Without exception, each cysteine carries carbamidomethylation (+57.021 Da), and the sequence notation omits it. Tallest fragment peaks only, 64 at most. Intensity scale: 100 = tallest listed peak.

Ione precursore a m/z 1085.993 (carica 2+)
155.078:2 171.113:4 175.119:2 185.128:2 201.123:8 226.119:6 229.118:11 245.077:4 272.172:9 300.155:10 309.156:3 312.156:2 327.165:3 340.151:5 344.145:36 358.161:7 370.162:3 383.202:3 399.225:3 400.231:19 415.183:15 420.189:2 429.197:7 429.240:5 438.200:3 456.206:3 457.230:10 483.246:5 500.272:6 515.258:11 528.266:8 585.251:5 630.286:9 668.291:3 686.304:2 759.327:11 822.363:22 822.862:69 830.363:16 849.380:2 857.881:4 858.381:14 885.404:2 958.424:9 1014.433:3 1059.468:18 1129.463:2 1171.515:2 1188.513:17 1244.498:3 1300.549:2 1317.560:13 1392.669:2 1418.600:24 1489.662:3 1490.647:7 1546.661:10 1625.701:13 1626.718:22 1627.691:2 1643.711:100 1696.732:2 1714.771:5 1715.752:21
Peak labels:
  175.119 y_1
  272.172 y_2
  400.231 y_3
  515.258 y_4
  630.286 y_5
  759.327 y_6
  830.363 y_7
  958.424 y_8
  1059.468 y_9
  1188.513 y_10
  1317.560 y_11
  1418.600 y_12
  1546.661 y_14
  1643.711 y_15
  822.363 y_15^2
  857.881 y_16^2
  229.118 b_2
  344.145 b_3
  457.230 b_4
  528.266 b_5
  383.202 y_3-NH3
  1625.701 y_15-H2O
  1696.732 y_16-H2O
  201.123 a_2
  500.272 a_5
  185.128 int. IA
  226.119 int. QP
  245.077 int. ED
  300.155 int. DIA
  327.165 int. PGAT
  340.151 int. EDI-H2O
  358.161 int. EDI
  429.197 int. EDIA
  456.206 int. PGATE
  585.251 int. PGATEE
  1626.718 y_15-H2O M+1
Interpretation: VEDIAPGATEETQAEDDQPR 0.99
Modified residues: none
Elemental formula: C88H139N25O39
Calculated mass: 2169.9662 Da
Matched intensity: 71%
From protein: Zinc finger ZPR1-type domain-containing protein (SMACR_06257, A0A8S8ZHM8)
Residues: 92-111
Neutral mass: 2169.971 Da
Order taken from the database: V1-E2, G7-A8

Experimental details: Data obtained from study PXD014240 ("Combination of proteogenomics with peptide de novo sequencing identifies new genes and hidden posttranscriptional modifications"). The sample originates from Sordaria macrospora. The sample: strain: R19027 (wild type); genotype: wild type; genome: PRJNA391581; material: mycelium; time: 7 days; medium: BMM liquid medium; method: trypsin digestion, pH 8. Digestion: trypsin.